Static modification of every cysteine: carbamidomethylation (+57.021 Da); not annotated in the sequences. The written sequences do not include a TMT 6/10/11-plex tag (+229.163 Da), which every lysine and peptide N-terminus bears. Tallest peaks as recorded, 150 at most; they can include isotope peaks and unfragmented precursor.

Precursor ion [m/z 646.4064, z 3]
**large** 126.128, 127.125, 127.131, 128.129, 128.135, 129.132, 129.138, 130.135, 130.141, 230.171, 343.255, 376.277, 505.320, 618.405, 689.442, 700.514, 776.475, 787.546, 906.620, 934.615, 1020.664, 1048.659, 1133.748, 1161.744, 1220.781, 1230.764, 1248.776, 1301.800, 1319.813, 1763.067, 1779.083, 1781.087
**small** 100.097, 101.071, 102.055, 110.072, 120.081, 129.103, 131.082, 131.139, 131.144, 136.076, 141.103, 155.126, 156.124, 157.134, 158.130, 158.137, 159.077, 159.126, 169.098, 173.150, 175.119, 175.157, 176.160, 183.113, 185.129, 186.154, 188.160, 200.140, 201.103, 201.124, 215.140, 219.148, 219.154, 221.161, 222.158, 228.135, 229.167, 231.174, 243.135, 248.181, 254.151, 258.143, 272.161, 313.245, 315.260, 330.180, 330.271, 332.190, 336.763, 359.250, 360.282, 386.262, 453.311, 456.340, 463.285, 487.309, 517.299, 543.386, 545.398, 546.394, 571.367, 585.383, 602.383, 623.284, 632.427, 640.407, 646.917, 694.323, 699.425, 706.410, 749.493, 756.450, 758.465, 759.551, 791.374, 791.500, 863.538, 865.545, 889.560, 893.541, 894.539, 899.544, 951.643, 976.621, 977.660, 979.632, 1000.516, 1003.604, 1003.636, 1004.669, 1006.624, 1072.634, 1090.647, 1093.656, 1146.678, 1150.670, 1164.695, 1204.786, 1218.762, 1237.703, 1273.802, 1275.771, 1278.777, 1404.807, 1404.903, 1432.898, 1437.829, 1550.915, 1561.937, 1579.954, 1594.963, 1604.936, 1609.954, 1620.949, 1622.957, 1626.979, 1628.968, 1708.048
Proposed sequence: LKSFNLSALEK
Posterior probability: 0.99
Mods: only the fixed ones
Formula: C81[13C]12H156N17[15N]3O23
Mass error: +0.4 ppm
Explained intensity: 83%
Cleavages seen: 10 of 10
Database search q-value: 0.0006
Protein match: Acylamino-acid-releasing enzyme (APEH, P13798)
Species: Homo sapiens
Residues whose order the peaks leave open: none
Assignments: 1048.659 b5, 129.132 reporter, 230.171 intact tag, 127.131 reporter, 128.129 reporter, 127.125 reporter, 126.128 reporter, 129.138 reporter, 130.135 reporter, 130.141 reporter, 1248.776 b7, 128.135 reporter, 376.277 y1, 906.620 a4, 1133.748 a6, 505.320 y2, 776.475 y5, 1161.744 b6, 1020.664 a5, 1319.813 b8, 618.405 y3, 689.442 y4, 1230.764 b7-H2O, 934.615 b4, 787.546 b3, 343.255 b1, 1220.781 a7, 1301.800 b8-H2O, 700.514 b2, 759.551 a3, 315.260 a1, 1003.604 y7, 1432.898 b9, 120.081 immonium F, 1561.937 b10, 1594.963 y10, 889.560 y6, 231.174 intact tag M+1, 1237.703 y9, 487.309 y2-H2O, 102.055 immonium E, 131.139 reporter, 1404.903 a9, 1150.670 y8, 758.465 y5-H2O, 157.134 int. AL-CO, 706.410 int. KSFN, 228.135 int. NL, 254.151 int. LSA-H2O, 131.144 reporter, 640.407 prec-H2O+++, 185.129 int. AL, 200.140 int. NL-CO, 183.113 int. LS-H2O, 272.161 int. LSA, 159.077 int. SA, 359.250 y1-NH3, 215.140 int. LE-CO, 243.135 int. LE, 201.124 int. LS, 131.082 int. SA-CO

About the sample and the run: Sample from Homo sapiens. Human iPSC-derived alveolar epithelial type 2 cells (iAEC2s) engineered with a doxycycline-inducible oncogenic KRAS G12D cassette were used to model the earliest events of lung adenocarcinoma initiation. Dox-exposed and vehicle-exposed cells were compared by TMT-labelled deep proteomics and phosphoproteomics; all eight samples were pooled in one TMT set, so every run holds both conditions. Experimental condition: strain: iPSC line with NKX2-1 GFP and SFTPC tdTomato reporters; material: iPSC-derived alveolar epithelial type 2 cells; genotype: doxycycline-inducible KRAS G12D in AAVS1; extract: whole proteome; tmt mix: doxycycline vs vehicle. The proteins had been digested by trypsin. The measurements were made on Q Exactive HF-X. Processing: isotope clusters collapsed and converted to charge 1; other peaks left as measured.